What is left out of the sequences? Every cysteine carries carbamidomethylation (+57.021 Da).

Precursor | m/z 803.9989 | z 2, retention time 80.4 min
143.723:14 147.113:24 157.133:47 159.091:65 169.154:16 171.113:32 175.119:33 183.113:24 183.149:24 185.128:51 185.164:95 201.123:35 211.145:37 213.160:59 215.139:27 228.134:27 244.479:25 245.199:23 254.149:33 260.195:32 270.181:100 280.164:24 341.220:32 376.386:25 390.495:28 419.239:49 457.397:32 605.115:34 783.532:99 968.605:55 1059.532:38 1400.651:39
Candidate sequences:
- VLGAAGGIGQPLSLLLK [fairly confident, 90%]
Chemical formula: C74H131N19O20
Calculated monoisotopic mass: 1605.9818 Da
Precursor mass error: +0.9 ppm
Share of listed intensity explained: 41%
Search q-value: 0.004
Source protein: Malate dehydrogenase (MMYC01_200579, A0A175WGL9)
Protein positions: 24-40
Species: Madurella mycetomatis
Peptide ends: one end was not made by the enzyme
Order not shown by the fragments: V1-L2, A5-I8, G9-Q10, P11-L15
Identified fragments:
b3	270.181
y7	783.532
a2	185.164
b2	213.160
y9	968.605
b4	341.220
y2	260.195
internal GGI	228.134
y1	147.113

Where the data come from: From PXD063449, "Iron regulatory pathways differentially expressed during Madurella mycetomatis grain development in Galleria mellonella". The specimen is from Madurella mycetomatis. Conditions of this sample: strain: MM55; material: mycelia; treatment: iron limitation; time: 7 days; medium: iron-deplete yeast nitrogen base with glucose and glutamine, pH 6.5; extract: SDS lysate, FASP tryptic digest. Enzymatic digestion was performed using trypsin. Instrument: Q Exactive, HCD.